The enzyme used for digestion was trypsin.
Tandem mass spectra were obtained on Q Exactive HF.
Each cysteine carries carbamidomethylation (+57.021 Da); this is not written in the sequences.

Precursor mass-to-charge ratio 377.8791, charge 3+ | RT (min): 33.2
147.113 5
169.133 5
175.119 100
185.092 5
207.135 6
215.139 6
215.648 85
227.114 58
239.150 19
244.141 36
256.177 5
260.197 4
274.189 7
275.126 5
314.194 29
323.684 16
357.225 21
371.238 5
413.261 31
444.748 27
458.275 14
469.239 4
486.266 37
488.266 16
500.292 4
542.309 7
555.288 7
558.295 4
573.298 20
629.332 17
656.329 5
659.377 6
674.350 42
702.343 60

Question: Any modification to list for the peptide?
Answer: No, nothing to report.

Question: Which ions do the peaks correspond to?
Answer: y1 175.119 | y3-17(2+) 207.135 | y3(2+) 215.648 | b2-17 227.114 | b2 244.141 | int. VR 256.177 | y2-17 314.194 | y5(2+) 323.684 | b3 357.225 | y3-17 413.261 | y7(2+) 444.748 | a4 458.275 | b4-17 469.239 | b4 486.266 | y4-17 542.309 | b5-18 555.288 | b5 573.298 | y5-17 629.332 | a6 674.350 | b6 702.343

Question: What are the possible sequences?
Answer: SRIESEVRR
Estimated confidence: 99%

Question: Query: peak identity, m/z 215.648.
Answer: The signal at m/z 215.648 corresponds to y3(2+), namely the last 3 residues (VRR), charge 2+.

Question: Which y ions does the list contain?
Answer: y1, y3, y5 and y7.

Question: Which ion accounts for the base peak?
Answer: m/z 175.119 is identified as y1, representing the last residue (R), charge 1+.

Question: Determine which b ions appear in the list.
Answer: b2, b3, b4, b5 and b6.